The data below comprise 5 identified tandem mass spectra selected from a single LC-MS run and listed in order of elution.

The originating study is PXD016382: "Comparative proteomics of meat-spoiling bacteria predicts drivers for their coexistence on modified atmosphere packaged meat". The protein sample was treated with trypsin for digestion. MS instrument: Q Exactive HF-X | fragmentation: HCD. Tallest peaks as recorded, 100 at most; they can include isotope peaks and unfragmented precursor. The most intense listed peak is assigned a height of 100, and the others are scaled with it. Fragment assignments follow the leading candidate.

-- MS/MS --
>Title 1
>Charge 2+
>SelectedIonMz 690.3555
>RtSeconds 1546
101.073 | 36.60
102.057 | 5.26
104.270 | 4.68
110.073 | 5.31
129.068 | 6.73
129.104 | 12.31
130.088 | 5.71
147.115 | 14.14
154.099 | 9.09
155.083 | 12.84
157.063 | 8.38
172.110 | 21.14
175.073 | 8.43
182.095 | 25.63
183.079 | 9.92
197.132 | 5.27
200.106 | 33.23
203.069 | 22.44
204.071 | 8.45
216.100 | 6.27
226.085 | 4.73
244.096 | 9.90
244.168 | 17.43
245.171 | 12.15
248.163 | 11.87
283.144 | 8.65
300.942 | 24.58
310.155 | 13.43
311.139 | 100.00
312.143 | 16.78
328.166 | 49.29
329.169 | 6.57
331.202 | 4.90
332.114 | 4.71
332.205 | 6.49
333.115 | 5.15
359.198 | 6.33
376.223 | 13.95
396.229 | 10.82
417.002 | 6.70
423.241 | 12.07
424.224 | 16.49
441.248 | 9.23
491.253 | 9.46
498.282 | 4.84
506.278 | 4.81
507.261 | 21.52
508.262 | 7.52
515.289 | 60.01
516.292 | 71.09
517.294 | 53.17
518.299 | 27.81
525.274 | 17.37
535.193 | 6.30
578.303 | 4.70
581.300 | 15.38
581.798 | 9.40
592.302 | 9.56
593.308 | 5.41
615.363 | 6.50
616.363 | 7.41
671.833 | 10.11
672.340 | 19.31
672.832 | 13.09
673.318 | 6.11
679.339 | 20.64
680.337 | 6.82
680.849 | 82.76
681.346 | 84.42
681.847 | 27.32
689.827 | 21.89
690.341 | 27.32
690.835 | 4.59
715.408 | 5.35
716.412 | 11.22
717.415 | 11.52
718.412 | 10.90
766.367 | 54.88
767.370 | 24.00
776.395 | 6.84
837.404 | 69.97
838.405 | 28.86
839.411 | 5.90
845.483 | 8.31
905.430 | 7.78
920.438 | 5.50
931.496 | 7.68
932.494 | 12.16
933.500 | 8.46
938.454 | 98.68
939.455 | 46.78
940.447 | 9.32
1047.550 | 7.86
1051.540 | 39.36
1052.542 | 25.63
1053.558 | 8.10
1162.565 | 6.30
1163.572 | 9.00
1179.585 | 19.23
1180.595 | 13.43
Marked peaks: 147.115: y(1) | 248.163: y(2) | 376.223: y(3) | 491.253: y(4) | 592.302: y(5) | 679.339: y(6) | 766.367: y(7) | 837.404: y(8) | 938.454: y(9) | 1051.540: y(10) | 200.106: b(2) | 328.166: b(3) | 441.248: b(4) | 129.104: y(1)-18 | 130.088: y(1)-17 | 359.198: y(3)-17 | 920.438: y(9)-18 | 1162.565: y(11)-17 | 581.300: y(11)-18(2+) | 182.095: b(2)-18 | 183.079: b(2)-17 | 310.155: b(3)-18 | 311.139: b(3)-17 | 423.241: b(4)-18 | 424.224: b(4)-17 | 525.274: b(5)-17 | 101.073: a(1) | 172.110: a(2) | 680.849: precursor-18(2+) | 157.063: int. SS-18 | 175.073: int. SS | 216.100: int. DQ-28 | 244.096: int. DQ | 312.143: b(3)-17 M+1 | 329.169: b(3) M+1 | 581.798: y(11)-18(2+) M+1 | 593.308: y(5) M+1 | 680.337: y(6) M+1 | 681.346: precursor-18(2+) M+1 | 681.847: precursor-18(2+) M+2 | 767.370: y(7) M+1 | 838.405: y(8) M+1 | 839.411: y(8) M+2 | 939.455: y(9) M+1 | 1052.542: y(10) M+1 | 1163.572: y(11)-17 M+1
Top candidate: QAQLTASSTDQTK selected as M+1
Posterior probability: 99%
Explained intensity: 62%

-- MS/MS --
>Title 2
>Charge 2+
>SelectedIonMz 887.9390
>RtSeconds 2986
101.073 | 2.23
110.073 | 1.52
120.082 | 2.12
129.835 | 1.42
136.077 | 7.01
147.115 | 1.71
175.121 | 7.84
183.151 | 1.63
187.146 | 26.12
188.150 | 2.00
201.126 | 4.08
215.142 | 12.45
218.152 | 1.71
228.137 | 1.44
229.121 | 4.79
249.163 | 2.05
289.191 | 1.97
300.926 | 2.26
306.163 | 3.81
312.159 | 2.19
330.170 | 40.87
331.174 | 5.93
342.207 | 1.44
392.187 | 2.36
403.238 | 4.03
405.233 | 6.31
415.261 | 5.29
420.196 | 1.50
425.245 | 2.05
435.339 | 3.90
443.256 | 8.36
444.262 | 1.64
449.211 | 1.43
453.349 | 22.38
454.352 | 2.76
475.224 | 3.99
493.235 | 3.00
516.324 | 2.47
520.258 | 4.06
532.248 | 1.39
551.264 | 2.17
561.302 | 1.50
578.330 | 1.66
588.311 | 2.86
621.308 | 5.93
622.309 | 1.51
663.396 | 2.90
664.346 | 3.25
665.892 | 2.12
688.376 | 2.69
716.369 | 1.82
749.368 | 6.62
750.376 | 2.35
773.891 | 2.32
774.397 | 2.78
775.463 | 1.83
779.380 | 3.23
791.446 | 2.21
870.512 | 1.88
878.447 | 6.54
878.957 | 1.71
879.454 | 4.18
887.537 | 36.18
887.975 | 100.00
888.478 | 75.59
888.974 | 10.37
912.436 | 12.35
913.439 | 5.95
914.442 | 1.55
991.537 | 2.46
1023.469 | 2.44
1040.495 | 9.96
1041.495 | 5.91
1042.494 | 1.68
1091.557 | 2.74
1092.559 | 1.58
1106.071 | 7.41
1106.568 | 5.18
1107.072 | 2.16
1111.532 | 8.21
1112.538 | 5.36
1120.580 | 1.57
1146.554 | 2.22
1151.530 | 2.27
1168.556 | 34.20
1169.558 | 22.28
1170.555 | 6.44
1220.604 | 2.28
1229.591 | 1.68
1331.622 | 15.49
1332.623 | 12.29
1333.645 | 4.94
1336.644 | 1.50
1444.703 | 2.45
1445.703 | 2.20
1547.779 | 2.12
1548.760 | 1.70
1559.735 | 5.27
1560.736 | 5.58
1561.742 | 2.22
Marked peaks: 175.121: y(1) | 306.163: y(2) | 405.233: y(3) | 520.258: y(4) | 621.308: y(5) | 749.368: y(6) | 912.436: y(7) | 1040.495: y(8) | 1111.532: y(9) | 1168.556: y(10) | 1331.622: y(11) | 1444.703: y(12) | 1559.735: y(13) | 215.142: b(2) | 330.170: b(3) | 443.256: b(4) | 1023.469: y(8)-17 | 1151.530: y(10)-17 | 312.159: b(3)-18 | 425.245: b(4)-18 | 588.311: b(5)-18 | 716.369: b(7)-18 | 187.146: a(2) | 415.261: a(4) | 201.126: int. ID-28 | 229.121: int. ID | 342.207: int. IDL | 392.187: int. DLY | 420.196: int. QYQ | 449.211: int. DLYG | 101.073: imm Q | 136.077: imm Y | 188.150: a(2) M+1 | 331.174: b(3) M+1 | 444.262: b(4) M+1 | 622.309: y(5) M+1 | 750.376: y(6) M+1 | 913.439: y(7) M+1 | 914.442: y(7) M+2 | 1041.495: y(8) M+1 | 1042.494: y(8) M+2 | 1112.538: y(9) M+1 | 1169.558: y(10) M+1 | 1170.555: y(10) M+2 | 1332.623: y(11) M+1 | 1445.703: y(12) M+1 | 1560.736: y(13) M+1 | 1561.742: y(13) M+2
Top candidate: TIDLYGAQYQTDVMR selected as M+1
Posterior probability: 99%
Explained intensity: 48%

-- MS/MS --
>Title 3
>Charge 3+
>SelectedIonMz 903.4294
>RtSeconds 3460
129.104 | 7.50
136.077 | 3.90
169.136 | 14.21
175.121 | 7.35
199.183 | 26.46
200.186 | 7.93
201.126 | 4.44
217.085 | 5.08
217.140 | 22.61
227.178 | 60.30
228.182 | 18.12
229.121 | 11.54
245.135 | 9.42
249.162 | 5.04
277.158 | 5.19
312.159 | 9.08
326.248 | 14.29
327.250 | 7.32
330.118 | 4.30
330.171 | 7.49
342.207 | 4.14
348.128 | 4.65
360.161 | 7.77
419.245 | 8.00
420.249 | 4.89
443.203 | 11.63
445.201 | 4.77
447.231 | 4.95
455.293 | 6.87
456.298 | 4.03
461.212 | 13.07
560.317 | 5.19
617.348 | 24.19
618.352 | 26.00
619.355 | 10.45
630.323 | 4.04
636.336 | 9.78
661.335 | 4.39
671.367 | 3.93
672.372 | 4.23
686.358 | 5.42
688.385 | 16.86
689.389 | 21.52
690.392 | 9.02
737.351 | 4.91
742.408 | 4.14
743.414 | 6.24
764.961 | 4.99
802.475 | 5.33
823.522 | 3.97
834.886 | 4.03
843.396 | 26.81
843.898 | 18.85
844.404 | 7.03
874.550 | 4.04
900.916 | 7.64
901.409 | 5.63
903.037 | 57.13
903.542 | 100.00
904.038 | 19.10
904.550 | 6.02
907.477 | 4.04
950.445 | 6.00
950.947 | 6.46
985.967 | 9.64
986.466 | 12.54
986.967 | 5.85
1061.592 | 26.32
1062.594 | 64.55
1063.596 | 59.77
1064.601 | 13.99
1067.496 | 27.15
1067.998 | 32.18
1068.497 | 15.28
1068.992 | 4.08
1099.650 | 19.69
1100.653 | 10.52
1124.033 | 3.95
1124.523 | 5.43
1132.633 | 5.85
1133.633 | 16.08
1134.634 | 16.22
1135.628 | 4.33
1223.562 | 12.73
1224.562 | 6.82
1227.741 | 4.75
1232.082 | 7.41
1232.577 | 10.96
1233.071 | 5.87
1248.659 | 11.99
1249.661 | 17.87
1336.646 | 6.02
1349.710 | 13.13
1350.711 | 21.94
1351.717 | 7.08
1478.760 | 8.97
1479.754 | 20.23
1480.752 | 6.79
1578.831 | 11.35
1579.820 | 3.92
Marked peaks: 175.121: y(1) | 636.336: y(4) | 1223.562: y(10) | 1336.646: y(11) | 843.396: y(14)(2+) | 900.916: y(15)(2+) | 950.445: y(16)(2+) | 985.967: y(17)(2+) | 1067.496: y(18)(2+) | 1124.033: y(19)(2+) | 1232.082: y(21)(2+) | 245.135: b(2) | 360.161: b(3) | 461.212: b(4) | 737.351: b(6) | 907.477: b(8) | 834.886: y(14)-17(2+) | 443.203: b(4)-18 | 217.140: a(2) | 312.159: int. VDP | 330.118: int. MDT-18 | 330.171: int. DTI | 348.128: int. MDT | 136.077: imm Y | 843.898: y(14)(2+) M+1 | 844.404: y(14)(2+) M+2 | 950.947: y(16)(2+) M+1 | 986.466: y(17)(2+) M+1 | 986.967: y(17)(2+) M+2 | 1067.998: y(18)(2+) M+1 | 1068.497: y(18)(2+) M+2 | 1068.992: y(18)(2+) M+3 | 1224.562: y(10) M+1 | 1232.577: y(21)(2+) M+1 | 1233.071: y(21)(2+) M+2
Top candidate: IMDTIYAVDPDHLGENATDFWQR selected as M+1
Posterior probability: 99%
Explained intensity: 27%

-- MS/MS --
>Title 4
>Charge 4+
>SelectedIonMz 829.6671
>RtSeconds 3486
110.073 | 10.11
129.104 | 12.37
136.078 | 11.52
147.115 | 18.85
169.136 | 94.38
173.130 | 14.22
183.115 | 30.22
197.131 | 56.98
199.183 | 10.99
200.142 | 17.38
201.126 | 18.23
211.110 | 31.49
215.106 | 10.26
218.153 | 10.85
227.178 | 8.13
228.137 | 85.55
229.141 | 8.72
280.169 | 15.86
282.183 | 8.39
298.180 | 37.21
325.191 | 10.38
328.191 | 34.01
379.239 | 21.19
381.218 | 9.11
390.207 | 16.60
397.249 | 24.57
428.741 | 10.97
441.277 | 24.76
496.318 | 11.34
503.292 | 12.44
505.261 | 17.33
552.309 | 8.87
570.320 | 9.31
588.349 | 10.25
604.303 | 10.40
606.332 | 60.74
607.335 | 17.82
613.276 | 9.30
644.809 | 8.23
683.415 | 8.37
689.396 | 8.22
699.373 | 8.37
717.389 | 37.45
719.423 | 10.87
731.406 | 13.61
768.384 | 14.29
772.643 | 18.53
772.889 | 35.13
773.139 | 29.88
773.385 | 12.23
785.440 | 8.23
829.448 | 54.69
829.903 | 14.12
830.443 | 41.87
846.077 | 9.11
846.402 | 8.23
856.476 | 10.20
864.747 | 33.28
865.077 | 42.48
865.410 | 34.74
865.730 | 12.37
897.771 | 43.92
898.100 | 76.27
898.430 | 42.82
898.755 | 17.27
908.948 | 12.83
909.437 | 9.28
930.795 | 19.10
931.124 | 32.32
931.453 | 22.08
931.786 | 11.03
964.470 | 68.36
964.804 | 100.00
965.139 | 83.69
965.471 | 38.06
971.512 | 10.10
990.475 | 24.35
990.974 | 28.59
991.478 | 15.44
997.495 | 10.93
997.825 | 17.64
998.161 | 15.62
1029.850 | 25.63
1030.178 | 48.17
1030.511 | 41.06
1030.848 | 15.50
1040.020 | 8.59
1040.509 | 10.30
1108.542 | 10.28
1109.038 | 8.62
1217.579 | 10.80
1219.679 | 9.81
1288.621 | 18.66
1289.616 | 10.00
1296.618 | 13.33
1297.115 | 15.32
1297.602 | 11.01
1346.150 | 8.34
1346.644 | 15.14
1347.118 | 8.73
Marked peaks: 147.115: y(1) | 218.153: y(2) | 381.218: y(3) | 606.332: y(5) | 719.423: y(6) | 856.476: y(7) | 428.741: y(7)(2+) | 971.512: y(8) | 1217.579: y(10) | 1288.621: y(11) | 644.809: y(11)(2+) | 908.948: y(17)(2+) | 990.475: y(18)(2+) | 1040.020: y(19)(2+) | 1108.542: y(20)(2+) | 1296.618: y(24)(2+) | 864.747: y(24)(3+) | 1346.150: y(25)(2+) | 897.771: y(25)(3+) | 930.795: y(26)(3+) | 964.470: y(27)(3+) | 997.495: y(28)(3+) | 1029.850: y(29)(3+) | 772.643: y(29)(4+) | 228.137: b(2) | 325.191: b(3) | 129.104: y(1)-18 | 201.126: y(2)-17 | 211.110: b(2)-17 | 1346.644: b(26)-17(2+) | 200.142: a(2) | 169.136: int. PV-28 | 197.131: int. PV | 215.106: int. DV | 280.169: int. PVT-18 | 298.180: int. PVT | 397.249: int. PVTV | 496.318: int. PVTVV | 110.073: imm H | 136.078: imm Y | 229.141: b(2) M+1 | 607.335: y(5) M+1 | 772.889: y(29)(4+) M+1 | 773.139: y(29)(4+) M+2 | 773.385: y(29)(4+) M+3 | 865.077: y(24)(3+) M+1 | 865.410: y(24)(3+) M+2 | 898.100: y(25)(3+) M+1 | 898.430: y(25)(3+) M+2 | 931.124: y(26)(3+) M+1 | 931.453: y(26)(3+) M+2 | 931.786: y(26)(3+) M+3 | 964.804: y(27)(3+) M+1 | 965.139: y(27)(3+) M+2 | 965.471: y(27)(3+) M+3 | 990.974: y(18)(2+) M+1 | 991.478: y(18)(2+) M+2 | 997.825: y(28)(3+) M+1 | 998.161: y(28)(3+) M+2 | 1030.178: y(29)(3+) M+1 | 1030.511: y(29)(3+) M+2 | 1030.848: y(29)(3+) M+3 | 1109.038: y(20)(2+) M+1 | 1289.616: y(11) M+1 | 1297.115: y(24)(2+) M+1
Top candidate: LNPVTVVGGFDHVYGGDVSIADMDHLPQYAK selected as M+1
Posterior probability: 99%
Explained intensity: 76%

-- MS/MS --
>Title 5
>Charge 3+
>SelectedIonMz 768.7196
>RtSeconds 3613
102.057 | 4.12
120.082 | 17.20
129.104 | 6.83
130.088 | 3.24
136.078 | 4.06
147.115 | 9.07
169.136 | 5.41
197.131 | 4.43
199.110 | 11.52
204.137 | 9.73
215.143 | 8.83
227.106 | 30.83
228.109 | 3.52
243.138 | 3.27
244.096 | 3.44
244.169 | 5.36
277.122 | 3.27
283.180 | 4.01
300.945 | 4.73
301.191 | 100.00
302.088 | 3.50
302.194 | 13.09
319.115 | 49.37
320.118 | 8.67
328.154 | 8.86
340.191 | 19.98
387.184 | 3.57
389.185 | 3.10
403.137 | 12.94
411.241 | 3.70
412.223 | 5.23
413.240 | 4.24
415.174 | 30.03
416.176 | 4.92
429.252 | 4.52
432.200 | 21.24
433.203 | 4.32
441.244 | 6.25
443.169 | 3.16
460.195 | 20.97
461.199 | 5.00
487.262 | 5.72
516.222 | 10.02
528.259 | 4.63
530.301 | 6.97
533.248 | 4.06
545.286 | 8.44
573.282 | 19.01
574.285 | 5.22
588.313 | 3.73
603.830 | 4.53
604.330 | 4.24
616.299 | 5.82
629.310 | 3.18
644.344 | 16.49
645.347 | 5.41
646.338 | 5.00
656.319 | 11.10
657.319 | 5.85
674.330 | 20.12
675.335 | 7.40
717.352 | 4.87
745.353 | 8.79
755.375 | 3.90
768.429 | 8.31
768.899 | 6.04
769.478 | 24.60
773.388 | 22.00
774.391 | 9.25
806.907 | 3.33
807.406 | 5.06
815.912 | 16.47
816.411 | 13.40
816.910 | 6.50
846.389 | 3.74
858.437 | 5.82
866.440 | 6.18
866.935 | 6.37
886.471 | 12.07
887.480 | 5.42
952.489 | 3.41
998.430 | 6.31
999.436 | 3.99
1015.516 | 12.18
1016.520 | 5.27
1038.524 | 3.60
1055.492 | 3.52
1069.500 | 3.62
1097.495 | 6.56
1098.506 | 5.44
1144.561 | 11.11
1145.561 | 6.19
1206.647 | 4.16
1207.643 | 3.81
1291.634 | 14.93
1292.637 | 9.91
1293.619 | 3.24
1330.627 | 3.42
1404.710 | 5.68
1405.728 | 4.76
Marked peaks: 147.115: y(1) | 1206.647: y(10) | 603.830: y(10)(2+) | 998.430: b(7) | 1097.495: b(8) | 129.104: y(1)-18 | 130.088: y(1)-17 | 1069.500: a(8) | 102.057: imm E | 120.082: imm F | 136.078: imm Y | 604.330: y(10)(2+) M+1 | 999.436: b(7) M+1 | 1098.506: b(8) M+1 | 1207.643: y(10) M+1
Top candidate: MDWDRFFVPYQQTVTELK selected as M+1
Posterior probability: 90%
Explained intensity: 9%